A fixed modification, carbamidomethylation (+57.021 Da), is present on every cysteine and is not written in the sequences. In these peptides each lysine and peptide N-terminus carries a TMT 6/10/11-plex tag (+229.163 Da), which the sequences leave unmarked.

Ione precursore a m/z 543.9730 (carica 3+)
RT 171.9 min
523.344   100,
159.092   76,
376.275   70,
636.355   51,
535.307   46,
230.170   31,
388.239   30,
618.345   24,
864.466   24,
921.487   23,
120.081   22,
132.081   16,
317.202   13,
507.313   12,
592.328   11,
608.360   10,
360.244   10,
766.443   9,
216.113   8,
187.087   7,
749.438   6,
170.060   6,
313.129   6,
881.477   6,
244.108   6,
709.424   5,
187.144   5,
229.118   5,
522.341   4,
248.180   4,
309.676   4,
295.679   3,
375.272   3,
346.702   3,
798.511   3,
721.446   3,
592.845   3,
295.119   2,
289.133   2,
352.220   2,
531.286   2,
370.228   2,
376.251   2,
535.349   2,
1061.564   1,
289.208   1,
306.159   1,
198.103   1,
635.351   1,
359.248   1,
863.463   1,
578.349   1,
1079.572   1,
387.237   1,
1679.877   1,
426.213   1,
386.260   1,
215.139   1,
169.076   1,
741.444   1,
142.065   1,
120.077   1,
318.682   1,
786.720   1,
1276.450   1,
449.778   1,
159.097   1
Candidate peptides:
1. SAFTLDGWFK, 99%
Modifications: only the fixed ones; Monoisotopic mass: 1628.8968 Da; Explained intensity: 85%; Bonds covered: 9 of 9; Protein match: Malonate--CoA ligase ACSF3, mitochondrial (ACSF3, Q4G176); Residues: 445-454; Organism: Homo sapiens; Measured neutral mass: 1628.897 Da; Order not shown by the fragments: none
Ion assignments: 523.344 [y_2]; 159.092 [immonium W]; 376.275 [y_1]; 636.355 [b_4]; 535.307 [b_3]; 230.170 [cleaved tag]; 388.239 [b_2]; 618.345 [b_4-H2O]; 864.466 [b_6]; 921.487 [b_7]; 120.081 [immonium F]; 317.202 [b_1]; 507.313 [a_3]; 608.360 [a_4]; 360.244 [a_2]; 766.443 [y_4]; 216.113 [int. GW-CO]; 749.438 [b_5]; 881.477 [y_5]; 244.108 [int. GW]; 709.424 [y_3]; 187.144 [int. TL-CO]; 229.118 [int. LD]; 346.702 [y_3-NH3 2+]; 721.446 [a_5]; 370.228 [b_2-H2O]; 289.208 [a_1]; 359.248 [y_1-NH3]; 863.463 [y_5-H2O]; 215.139 [int. TL]

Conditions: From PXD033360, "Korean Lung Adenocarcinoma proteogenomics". The sample was obtained from Homo sapiens. Proteolysis: trypsin. Acquired on Q Exactive with HCD.